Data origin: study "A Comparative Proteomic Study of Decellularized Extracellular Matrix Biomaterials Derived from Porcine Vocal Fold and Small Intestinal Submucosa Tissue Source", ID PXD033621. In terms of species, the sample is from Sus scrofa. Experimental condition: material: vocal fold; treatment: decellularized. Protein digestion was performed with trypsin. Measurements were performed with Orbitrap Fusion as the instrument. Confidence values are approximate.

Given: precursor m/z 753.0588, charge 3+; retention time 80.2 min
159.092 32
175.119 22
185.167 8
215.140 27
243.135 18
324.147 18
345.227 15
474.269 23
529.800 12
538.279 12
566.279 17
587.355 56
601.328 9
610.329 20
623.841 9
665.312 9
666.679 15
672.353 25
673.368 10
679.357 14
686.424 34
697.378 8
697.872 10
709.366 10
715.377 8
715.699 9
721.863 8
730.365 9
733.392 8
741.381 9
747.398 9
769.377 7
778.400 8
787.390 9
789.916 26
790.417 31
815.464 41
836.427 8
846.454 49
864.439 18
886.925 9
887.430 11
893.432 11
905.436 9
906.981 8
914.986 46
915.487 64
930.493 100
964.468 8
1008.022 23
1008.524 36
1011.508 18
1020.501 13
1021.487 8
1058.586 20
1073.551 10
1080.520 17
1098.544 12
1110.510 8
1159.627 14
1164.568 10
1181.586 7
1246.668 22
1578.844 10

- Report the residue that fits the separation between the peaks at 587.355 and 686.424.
  The spacing of 99.069 matches valine (V), whose residue mass is 99.068.

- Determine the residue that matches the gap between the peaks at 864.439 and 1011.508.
  The gap equals 147.069 and corresponds to phenylalanine (F), which has a residue mass of 147.068.

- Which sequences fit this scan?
  * IEWHLNAFSTKDEVIEAVR	confident, 99%

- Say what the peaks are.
  175.119 y(1), 345.227 y(3), 474.269 y(4), 587.355 y(5), 686.424 y(6), 815.464 y(7), 930.493 y(8), 1058.586 y(9), 529.800 y(9)^2, 1159.627 y(10), 1246.668 y(11), 623.841 y(11)^2, 697.378 y(12)^2, 789.916 y(14)^2, 846.454 y(15)^2, 914.986 y(16)^2, 610.329 y(16)^3, 1008.022 y(17)^2, 672.353 y(17)^3, 243.135 b(2), 566.279 b(4), 679.357 b(5), 864.439 b(7), 1011.508 b(8), 1098.544 b(9), 721.863 b(12)^2, 1080.520 b(9)-H2O, 1181.586 b(10)-H2O, 215.140 a(2), 538.279 a(4), 324.147 internal WH, 159.092 immonium W, 790.417 y(14)^2 isotope, 915.487 y(16)^2 isotope, 1008.524 y(17)^2 isotope